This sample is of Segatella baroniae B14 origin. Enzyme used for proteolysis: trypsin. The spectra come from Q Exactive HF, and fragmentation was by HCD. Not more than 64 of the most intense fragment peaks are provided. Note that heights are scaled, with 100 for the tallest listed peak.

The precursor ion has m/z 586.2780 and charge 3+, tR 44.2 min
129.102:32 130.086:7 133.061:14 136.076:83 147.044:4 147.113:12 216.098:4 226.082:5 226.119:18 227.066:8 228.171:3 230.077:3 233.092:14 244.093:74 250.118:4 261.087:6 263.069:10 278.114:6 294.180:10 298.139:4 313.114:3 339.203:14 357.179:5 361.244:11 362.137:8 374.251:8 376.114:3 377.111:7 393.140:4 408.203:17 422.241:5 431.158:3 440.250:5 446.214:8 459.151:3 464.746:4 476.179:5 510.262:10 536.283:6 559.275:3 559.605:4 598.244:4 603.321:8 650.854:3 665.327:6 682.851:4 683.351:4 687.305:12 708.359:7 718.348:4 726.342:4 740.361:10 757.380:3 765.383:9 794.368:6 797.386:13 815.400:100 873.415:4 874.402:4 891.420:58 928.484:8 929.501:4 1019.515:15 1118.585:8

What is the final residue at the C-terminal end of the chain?
The residue is lysine (K).

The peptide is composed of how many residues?
The peptide is 15 residues long.

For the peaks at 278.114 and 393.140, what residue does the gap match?
Between the peaks lies a gap of 115.026, matching aspartate (D), for which the residue mass is 115.027.

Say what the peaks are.
m/z 147.113: y1 +K
m/z 294.180: y2 +F
m/z 422.241: y4 +GA
m/z 536.283: y5 +N
m/z 665.327: y6 +E
m/z 794.368: y7 +E
m/z 891.420: y8 +P
m/z 446.214: y8 2+
m/z 1019.515: y9 +K
m/z 510.262: y9 2+
m/z 1118.585: y10 +V
m/z 682.851: y12 2+ +M(ox)V
m/z 740.361: y13 2+ +D
m/z 797.386: y14 2+ +N
m/z 278.114: b2 +YN
m/z 393.140: b3 +D
m/z 129.102: y1-H2O
m/z 130.086: y1-NH3
m/z 873.415: y8-H2O
m/z 874.402: y8-NH3
m/z 708.359: y13-CH4SO 2+
m/z 765.383: y14-CH4SO 2+
m/z 261.087: b2-NH3
m/z 376.114: b3-NH3
m/z 476.179: b4-CH4SO
m/z 250.118: a2
m/z 362.137: internal-DM(ox)V
m/z 377.111: internal-NDM(ox)
m/z 598.244: internal-PEENGA
m/z 136.076: imm. Y
m/z 683.351: y12 2+ 13C

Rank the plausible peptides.
YNDM(ox)VVKPEENGAFK
Certainty: high, 99%
Not ruled out: none

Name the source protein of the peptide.
Dipeptidase (PBR_2039, D8DWK5), residues 480 to 494.

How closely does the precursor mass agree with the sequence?
The deviation from the calculated m/z of 586.2785 is -0.9 ppm.

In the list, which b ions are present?
b2 and b3.

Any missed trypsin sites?
None.